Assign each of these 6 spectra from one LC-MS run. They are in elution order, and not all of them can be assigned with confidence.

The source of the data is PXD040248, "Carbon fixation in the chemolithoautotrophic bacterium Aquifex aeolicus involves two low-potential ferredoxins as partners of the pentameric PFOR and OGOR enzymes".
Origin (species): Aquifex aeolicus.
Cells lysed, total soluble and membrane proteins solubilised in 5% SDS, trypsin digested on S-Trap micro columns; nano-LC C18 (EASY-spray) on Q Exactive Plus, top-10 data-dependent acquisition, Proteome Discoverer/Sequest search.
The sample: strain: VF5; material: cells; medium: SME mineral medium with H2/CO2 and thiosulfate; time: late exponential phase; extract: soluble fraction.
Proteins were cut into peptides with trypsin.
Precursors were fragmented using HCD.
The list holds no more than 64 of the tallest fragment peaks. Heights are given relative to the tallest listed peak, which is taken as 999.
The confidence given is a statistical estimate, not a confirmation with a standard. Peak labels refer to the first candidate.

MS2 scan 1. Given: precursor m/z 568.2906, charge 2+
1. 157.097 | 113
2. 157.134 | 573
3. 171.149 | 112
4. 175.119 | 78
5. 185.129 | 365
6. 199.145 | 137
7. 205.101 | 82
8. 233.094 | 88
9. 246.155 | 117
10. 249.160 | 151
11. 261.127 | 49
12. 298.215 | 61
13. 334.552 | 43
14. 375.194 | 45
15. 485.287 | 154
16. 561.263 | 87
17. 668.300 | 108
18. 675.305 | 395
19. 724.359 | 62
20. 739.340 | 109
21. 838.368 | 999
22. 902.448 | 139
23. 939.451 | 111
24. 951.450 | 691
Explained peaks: -
Top hit: no confident match

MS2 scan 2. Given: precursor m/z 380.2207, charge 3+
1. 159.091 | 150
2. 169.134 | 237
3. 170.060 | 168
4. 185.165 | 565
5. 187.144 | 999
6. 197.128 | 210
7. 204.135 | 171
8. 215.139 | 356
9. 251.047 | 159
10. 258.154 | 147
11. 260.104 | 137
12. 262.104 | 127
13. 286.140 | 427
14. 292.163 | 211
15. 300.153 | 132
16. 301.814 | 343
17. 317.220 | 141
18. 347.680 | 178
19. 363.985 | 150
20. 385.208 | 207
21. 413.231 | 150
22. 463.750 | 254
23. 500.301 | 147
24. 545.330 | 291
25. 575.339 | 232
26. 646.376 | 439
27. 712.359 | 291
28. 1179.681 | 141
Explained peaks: -
Top hit: none found

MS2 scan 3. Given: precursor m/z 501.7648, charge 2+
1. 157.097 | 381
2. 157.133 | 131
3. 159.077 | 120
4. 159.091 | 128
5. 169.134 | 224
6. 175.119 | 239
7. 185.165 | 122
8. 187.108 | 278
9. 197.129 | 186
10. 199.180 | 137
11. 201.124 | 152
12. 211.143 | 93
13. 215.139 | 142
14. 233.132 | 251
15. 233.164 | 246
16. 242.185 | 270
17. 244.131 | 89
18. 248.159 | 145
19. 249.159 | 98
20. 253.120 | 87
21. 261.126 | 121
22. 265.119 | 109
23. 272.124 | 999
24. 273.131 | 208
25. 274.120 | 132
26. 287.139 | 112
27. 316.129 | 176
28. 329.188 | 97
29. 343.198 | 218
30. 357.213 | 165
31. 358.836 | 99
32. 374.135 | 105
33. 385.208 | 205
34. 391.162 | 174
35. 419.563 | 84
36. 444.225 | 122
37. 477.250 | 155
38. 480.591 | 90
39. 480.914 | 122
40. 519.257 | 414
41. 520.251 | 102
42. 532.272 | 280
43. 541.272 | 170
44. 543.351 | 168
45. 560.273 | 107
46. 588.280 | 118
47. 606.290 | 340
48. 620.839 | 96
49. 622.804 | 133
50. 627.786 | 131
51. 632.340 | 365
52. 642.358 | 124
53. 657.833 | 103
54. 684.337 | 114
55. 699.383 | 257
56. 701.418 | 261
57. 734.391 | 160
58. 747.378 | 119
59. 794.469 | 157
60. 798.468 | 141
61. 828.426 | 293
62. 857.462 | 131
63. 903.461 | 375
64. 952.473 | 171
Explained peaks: y3 +WEG = 391.162; y4 +K = 519.257; y5 +I = 632.340; y8 +GDV = 903.461; b2 +VG = 157.097; b3 +D = 272.124; y7-H2O = 828.426; a3 = 244.131; int(GDVI) = 385.208; int(KWE) = 444.225; Imm-W = 159.091
Top hit: VGDVIKWEG (good, 85%); else something unlisted (speculative, 15%)
Calculated monoisotopic mass: 1001.5182 Da; Bond coverage: 6 of 8; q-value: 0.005

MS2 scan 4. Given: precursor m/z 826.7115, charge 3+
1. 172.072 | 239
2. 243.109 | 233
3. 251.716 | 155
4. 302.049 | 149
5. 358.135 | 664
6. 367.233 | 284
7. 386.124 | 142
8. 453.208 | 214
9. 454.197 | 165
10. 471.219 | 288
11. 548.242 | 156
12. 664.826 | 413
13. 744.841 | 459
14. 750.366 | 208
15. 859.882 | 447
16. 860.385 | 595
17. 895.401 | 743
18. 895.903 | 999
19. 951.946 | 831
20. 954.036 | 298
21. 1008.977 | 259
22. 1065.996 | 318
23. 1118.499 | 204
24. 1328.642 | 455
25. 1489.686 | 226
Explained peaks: -
Top hit: no confident match

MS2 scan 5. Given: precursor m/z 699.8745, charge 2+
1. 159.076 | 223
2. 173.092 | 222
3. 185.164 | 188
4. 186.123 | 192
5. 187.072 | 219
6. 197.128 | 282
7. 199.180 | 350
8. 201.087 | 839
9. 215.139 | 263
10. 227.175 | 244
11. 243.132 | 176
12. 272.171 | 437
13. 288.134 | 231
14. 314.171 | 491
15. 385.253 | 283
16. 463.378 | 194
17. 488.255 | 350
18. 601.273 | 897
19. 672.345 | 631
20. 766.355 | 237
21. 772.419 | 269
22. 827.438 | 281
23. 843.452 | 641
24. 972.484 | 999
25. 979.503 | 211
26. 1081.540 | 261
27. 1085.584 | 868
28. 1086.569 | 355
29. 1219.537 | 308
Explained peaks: -
Top hit: no confident match

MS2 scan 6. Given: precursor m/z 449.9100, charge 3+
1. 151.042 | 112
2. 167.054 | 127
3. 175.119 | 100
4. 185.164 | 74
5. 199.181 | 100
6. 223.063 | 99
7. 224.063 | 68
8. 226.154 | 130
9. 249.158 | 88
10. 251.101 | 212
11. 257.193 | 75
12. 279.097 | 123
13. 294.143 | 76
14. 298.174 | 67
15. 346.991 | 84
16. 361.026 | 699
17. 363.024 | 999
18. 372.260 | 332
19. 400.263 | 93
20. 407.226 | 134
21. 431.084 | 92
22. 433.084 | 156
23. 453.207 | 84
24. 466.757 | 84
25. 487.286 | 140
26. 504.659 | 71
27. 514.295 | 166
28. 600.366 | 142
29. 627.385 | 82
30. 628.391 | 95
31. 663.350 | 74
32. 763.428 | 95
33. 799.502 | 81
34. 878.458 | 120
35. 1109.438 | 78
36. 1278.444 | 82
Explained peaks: y3 +PKK = 372.260; y4 +D = 487.286; y5 +I = 600.366; y6 +Y = 763.428; y7 +D = 878.458
Top hit: ENLLDYIDPKK (firm, 98%)
Calculated monoisotopic mass: 1346.7082 Da; Bond coverage: 5 of 10; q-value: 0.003